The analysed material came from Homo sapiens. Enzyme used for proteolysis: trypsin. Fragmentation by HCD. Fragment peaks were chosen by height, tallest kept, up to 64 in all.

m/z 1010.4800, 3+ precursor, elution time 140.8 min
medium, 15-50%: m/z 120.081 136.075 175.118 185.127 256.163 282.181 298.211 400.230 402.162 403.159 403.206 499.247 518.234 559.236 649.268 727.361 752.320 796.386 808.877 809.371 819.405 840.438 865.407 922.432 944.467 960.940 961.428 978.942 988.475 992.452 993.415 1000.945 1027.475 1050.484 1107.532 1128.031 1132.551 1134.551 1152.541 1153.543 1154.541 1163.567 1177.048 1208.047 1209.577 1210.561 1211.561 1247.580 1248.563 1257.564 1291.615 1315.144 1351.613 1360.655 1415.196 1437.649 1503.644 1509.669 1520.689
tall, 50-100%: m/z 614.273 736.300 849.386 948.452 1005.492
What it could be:
1) HLNEEELGQLQTQASDTSVVLSMDNNR selected as M+1	very likely, 90%
Calculated monoisotopic mass: 3027.4204 Da
Bonds covered: 15 of 26
Source protein: Keratin, type II cytoskeletal 78 (KRT78, Q8N1N4)
Protein's organism: Homo sapiens
Order not shown by the fragments: H1-E6, T12-A14, S15-T17, S18-V19
Peak labels:
175.118,y1
402.162,internal QASD
403.206,y3
518.234,y4
649.268,y5
736.300,y6
752.320,b6
796.386,b14 2+
849.386,y7
865.407,b7
922.432,b8
948.452,y8
1050.484,b9
1134.551,y10
1163.567,b10
1247.580,b23-NH3 2+
1291.615,b11
1437.649,y13